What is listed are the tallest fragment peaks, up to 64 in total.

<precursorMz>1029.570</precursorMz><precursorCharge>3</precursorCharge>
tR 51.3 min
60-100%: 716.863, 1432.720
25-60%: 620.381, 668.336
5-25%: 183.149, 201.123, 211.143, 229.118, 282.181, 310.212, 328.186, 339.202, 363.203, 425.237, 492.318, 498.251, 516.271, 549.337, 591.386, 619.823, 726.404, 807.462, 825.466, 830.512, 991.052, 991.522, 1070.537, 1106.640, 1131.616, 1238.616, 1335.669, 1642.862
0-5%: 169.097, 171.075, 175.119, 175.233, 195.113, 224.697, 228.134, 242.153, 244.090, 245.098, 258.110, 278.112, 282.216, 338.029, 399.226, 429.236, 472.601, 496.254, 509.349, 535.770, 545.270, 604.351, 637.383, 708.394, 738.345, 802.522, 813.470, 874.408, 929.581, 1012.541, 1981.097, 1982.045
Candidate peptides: {"DLVTSPLVPLAPLQPLPPPAPVQSYAYSR": "very strong, 99%"}
Modifications: none | Molecular formula: C145H228N34O40 | Theoretical neutral mass: 3085.6852 Da | Explained intensity: 83% | Bond coverage: 15 of 28
Matched peaks: {"y1": 175.119, "y4": 496.254, "y7": 874.408, "y9": 1070.537, "y9^2": 535.770, "y11": 1238.616, "y11^2": 619.823, "y12": 1335.669, "y12^2": 668.336, "y13": 1432.720, "y13^2": 716.863, "y15": 1642.862, "y21^2": 1131.616, "b2": 229.118, "b3": 328.186, "b4": 429.236, "b5": 516.271, "b7": 726.404, "b8": 825.466, "b11": 1106.640, "b5-18": 498.251, "b7-18": 708.394, "b8-18": 807.462, "a2": 201.123, "int. AP": 169.097, "int. PL-28": 183.149, "int. PP": 195.113, "int. PL": 211.143, "int. VQ": 228.134, "int. PLA": 282.181, "int. PLV": 310.212, "int. PLQ": 339.202, "int. PPPA": 363.203, "int. TSPL": 399.226, "int. PLAPL": 492.318, "int. PLQPL": 549.337, "int. PLVPLA": 591.386, "int. PLAPLQ": 620.381}

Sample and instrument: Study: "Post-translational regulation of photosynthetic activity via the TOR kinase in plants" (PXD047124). Biological source: Nicotiana benthamiana. Agroinfiltrated leaves; biotin-labelled proteins enriched on streptavidin beads, or GFP-fusions immunoprecipitated with anti-GFP nanobody beads; on-bead or S-trap trypsin digestion; C18 nanoLC, Q Exactive Plus positive mode, top-10 DDA. Conditions of this sample: material: leaf. Proteolysis was carried out with trypsin. Fragmentation was carried out by HCD.